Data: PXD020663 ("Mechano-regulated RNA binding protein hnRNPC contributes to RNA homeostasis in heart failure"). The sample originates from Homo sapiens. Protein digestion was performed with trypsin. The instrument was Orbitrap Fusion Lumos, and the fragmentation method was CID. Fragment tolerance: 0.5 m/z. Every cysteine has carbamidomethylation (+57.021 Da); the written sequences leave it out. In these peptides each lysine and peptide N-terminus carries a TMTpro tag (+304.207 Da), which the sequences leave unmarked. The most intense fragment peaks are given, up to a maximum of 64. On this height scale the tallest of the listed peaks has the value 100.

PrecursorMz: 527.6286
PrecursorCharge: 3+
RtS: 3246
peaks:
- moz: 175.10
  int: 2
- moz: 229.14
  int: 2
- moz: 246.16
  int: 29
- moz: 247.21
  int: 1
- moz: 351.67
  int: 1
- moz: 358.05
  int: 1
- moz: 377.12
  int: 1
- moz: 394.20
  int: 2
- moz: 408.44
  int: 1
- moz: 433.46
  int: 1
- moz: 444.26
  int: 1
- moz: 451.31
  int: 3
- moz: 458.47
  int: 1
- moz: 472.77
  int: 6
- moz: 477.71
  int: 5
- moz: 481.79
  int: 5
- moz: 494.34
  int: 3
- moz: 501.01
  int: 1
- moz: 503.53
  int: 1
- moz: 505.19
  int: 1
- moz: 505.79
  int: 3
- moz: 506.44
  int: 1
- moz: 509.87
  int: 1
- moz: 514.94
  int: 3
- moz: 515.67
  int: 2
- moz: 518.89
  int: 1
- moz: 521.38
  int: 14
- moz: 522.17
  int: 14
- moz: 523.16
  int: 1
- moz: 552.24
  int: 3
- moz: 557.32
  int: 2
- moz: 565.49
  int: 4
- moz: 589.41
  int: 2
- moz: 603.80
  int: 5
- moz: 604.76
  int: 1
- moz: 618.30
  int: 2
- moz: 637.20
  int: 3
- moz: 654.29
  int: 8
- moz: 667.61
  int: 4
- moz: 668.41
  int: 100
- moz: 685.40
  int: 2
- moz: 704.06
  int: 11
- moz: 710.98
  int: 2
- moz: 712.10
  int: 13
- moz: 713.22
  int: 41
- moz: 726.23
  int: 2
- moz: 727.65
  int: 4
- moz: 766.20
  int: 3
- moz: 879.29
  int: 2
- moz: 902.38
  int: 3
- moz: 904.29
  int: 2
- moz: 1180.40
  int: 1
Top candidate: RLQIEDFEAR
Reliability: 0.99
Not ruled out: none close
Mass error: -0.2 ppm
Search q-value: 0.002
Protein: NADH dehydrogenase [ubiquinone] 1 alpha subcomplex subunit 13 (NDUFA13, Q9P0J0)
Location: 59-68
Protein's organism: Homo sapiens
Residues whose order the peaks leave open: R1-I4, D6-F7
Peak labels: y2 (246.16) | y5 (637.20) | y6 (766.20) | b5 2+ (472.77) | b7 2+ (603.80) | b8 2+ (668.41) | b9 2+ (704.06) | b2-NH3 (557.32) | b3-NH3 (685.40) | b6-H2O 2+ (521.38)